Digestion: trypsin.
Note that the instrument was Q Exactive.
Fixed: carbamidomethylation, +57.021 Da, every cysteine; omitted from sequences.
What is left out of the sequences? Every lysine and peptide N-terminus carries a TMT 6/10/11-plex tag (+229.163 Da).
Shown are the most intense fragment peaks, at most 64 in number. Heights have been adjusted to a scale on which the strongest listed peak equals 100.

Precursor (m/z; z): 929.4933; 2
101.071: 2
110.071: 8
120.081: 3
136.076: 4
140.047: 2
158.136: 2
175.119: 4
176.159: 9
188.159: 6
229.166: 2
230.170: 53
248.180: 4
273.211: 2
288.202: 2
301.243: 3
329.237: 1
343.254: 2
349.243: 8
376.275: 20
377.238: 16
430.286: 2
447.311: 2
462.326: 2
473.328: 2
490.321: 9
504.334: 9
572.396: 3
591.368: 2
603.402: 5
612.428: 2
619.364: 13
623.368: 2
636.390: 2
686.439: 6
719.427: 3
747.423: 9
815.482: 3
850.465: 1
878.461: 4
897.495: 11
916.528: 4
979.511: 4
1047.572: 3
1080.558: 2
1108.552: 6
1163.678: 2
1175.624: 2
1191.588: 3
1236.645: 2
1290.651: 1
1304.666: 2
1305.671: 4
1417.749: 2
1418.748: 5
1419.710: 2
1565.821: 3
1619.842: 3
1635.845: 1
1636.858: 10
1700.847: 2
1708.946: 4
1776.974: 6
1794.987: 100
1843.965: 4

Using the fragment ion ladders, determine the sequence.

Precursor neutral mass is 1856.972 Da (m/z 929.4933, charge state 2+).

y ladder, starting at 19.018 for water plus a proton, read from the C-terminus:
y1 376.275: +357.257 = K(+229.16)
y2 504.334: +128.059 = Q
y3 603.402: +99.068 = V
The last y ion falls 1254.58 short of MH+, which corresponds to an open gap

With a proton (1.007) as the starting point, the b ladder from the N-terminus reads:
b1 377.238: +376.231 = F with the terminal +229.16
b2 490.321: +113.083 = L/I
b3 619.364: +129.043 = E
b4 747.423: +128.059 = Q
b5 878.461: +131.038 = M
b6 979.511: +101.050 = T
b7 1108.552: +129.041 = E

Joining the ladders at b 1108.552 and y 603.402: 147.03 = M(+15.99)

Result: FLEQMTEM[+15.9949]VQK, 1856.978 Da (calculated). The mass differences alone cannot distinguish L from I.

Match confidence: 99%
Labelled peaks: 101.071 (Q immonium); 120.081 (F immonium); 230.170 (cleaved tag); 349.243 (a1); 376.275 (y1); 377.238 (b1); 462.326 (a2); 490.321 (b2); 504.334 (y2); 591.368 (a3); 603.402 (y3); 619.364 (b3); 686.439 (y4-CH4SO); 719.427 (a4); 747.423 (b4); 815.482 (y5-CH4SO); 850.465 (a5); 878.461 (b5); 897.495 (prec-CH4SO²⁺); 916.528 (y6-CH4SO); 979.511 (b6); 1047.572 (y7-CH4SO); 1080.558 (a7); 1108.552 (b7); 1175.624 (y8-CH4SO); 1191.588 (b8-CH4SO); 1290.651 (b9-CH4SO); 1304.666 (y9-CH4SO); 1417.749 (y10-CH4SO)